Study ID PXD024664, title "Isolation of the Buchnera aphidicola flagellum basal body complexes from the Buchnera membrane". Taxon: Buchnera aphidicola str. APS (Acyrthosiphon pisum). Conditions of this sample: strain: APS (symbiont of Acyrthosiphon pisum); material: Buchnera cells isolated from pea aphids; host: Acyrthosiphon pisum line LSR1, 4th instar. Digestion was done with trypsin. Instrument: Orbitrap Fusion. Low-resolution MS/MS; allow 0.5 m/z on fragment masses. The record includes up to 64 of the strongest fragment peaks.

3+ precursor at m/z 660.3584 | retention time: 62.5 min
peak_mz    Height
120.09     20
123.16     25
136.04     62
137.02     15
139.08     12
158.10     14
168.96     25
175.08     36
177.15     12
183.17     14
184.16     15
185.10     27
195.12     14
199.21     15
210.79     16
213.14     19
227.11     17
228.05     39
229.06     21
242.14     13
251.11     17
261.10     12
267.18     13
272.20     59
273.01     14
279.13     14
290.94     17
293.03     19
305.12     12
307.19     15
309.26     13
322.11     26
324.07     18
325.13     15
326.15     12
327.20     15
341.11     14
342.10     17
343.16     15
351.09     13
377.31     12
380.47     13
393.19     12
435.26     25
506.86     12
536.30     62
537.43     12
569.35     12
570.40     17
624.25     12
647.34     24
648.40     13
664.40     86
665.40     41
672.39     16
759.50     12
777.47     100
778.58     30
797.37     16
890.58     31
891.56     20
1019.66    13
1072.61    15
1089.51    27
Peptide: INLNNLDYEILQTIFR
Certainty: 99%
Next best: none close
Intensity explained: 52%
Bond coverage: 12 of 15
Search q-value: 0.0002
Identified fragments: 777.47 y6; 664.40 y5; 536.30 y4; 136.04 Imm-Y; 665.40 y5 M+1; 228.05 b2; 175.08 y1; 890.58 y7; 778.58 y6 M+1; 1089.51 b9; 322.11 y2; 435.26 y3; 647.34 y5-NH3; 120.09 Imm-F; 891.56 y7 M+1; 797.37 b7; 341.11 b3; 158.10 y1-NH3; 1019.66 y8; 648.40 y5-NH3 M+1; 305.12 y2-NH3; 569.35 b5; 537.43 y4 M+1